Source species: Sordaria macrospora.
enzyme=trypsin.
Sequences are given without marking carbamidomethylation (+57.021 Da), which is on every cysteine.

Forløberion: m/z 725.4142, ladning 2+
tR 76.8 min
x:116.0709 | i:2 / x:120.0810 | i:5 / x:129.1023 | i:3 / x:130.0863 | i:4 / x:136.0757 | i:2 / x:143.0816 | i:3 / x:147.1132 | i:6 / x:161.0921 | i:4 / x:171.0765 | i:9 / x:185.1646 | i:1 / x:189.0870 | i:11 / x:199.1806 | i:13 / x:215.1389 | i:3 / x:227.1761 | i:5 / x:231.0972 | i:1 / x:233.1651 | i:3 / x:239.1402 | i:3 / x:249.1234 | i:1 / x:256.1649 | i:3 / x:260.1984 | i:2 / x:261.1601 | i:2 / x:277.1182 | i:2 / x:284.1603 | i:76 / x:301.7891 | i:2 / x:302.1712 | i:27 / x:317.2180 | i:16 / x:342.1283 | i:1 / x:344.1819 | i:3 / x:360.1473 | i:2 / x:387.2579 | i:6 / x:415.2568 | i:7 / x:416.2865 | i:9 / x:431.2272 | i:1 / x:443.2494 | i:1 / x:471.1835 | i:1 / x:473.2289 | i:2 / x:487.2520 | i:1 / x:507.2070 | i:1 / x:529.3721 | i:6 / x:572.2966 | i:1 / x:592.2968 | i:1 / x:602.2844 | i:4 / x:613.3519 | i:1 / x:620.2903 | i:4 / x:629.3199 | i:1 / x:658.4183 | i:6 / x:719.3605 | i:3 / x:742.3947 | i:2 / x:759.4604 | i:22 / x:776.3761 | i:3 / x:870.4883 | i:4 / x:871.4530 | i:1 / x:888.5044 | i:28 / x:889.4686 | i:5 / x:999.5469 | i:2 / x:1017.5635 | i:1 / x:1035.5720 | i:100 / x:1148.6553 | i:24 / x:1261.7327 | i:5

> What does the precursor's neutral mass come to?
Using (m/z − 1.00728) × 2, the mass is 1448.814 Da.

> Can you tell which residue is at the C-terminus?
K, lysine.

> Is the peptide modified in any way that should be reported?
No.

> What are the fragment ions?
120.08 = imm F, 129.10 = y1-H2O+, 130.09 = y1-NH3+, 147.11 = y1+, 161.09 = a2+, 171.08 = b2-H2O+, 189.09 = b2+, 199.18 = int LI-CO, 215.14 = int TL, 227.18 = int LI, 231.10 = int ET, 233.17 = int IF-CO, 249.12 = int FE-CO, 260.20 = y2+, 261.16 = int IF, 277.12 = int FE, 284.16 = b3-H2O+, 302.17 = b3+, 317.22 = y3+, 344.18 = int TEL, 387.26 = a4+, 415.26 = b4+, 416.29 = y4+, 443.25 = int TELV, 507.21 = int FETE, 529.37 = y5+, 658.42 = y6+, 759.46 = y7+, 870.49 = y8-H2O+, 888.50 = y8+, 1017.56 = y9-H2O+, 1035.57 = y9+, 1148.66 = y10+, 1261.73 = y11+

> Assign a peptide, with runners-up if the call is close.
- STLIFETELVGIK (very high, 99%)

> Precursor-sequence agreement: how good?
Against the calculated m/z of 725.4136, the error is +0.8 ppm.

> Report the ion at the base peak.
m/z 1035.5720, ion y9+, the last 9 residues (FETELVGIK), charge 1+.